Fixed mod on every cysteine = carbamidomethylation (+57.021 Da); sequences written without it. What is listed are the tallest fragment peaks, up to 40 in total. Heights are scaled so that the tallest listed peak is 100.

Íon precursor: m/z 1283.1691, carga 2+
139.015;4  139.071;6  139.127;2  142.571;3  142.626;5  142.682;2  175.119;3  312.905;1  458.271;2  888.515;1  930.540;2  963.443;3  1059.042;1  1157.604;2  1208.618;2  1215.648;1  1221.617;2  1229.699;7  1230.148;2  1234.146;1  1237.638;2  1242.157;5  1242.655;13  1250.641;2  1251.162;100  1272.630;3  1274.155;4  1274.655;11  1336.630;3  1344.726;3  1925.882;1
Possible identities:
- KM[+15.9949]NLGVGAYRDDNGKPYVLPSVR, probability 60%
- other, probability 40%
Marked peaks:
139.015;4[?]  139.071;6[?]  139.127;2[?]  142.571;3[?]  142.626;5[?]  142.682;2[?]  175.119;3[y1]  312.905;1[?]  458.271;2[y4]  888.515;1[?]  930.540;2[y8]  963.443;3[?]  1059.042;1[?]  1157.604;2[b11-CH4SO]  1208.618;2[?]  1215.648;1[?]  1221.617;2[?]  1229.699;7[y11]  1230.148;2[?]  1234.146;1[?]  1237.638;2[?]  1242.157;5[?]  1242.655;13[?]  1250.641;2[?]  1251.162;100[prec-CH4SO^2+]  1272.630;3[b12-CH4SO]  1274.155;4[prec-H2O^2+]  1274.655;11[prec-NH3^2+]  1336.630;3[b12]  1344.726;3[y12]  1925.882;1[?]

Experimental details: The sample material stems from Homo sapiens. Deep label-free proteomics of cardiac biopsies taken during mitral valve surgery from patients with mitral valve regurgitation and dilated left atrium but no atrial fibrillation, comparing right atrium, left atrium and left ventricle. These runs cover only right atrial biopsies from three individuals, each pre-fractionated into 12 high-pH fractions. Experimental condition: material: right atrium biopsy; clinical group: mitral valve regurgitation; fraction: 5. Digestion: trypsin. Instrument = Q Exactive; fragmentation = HCD.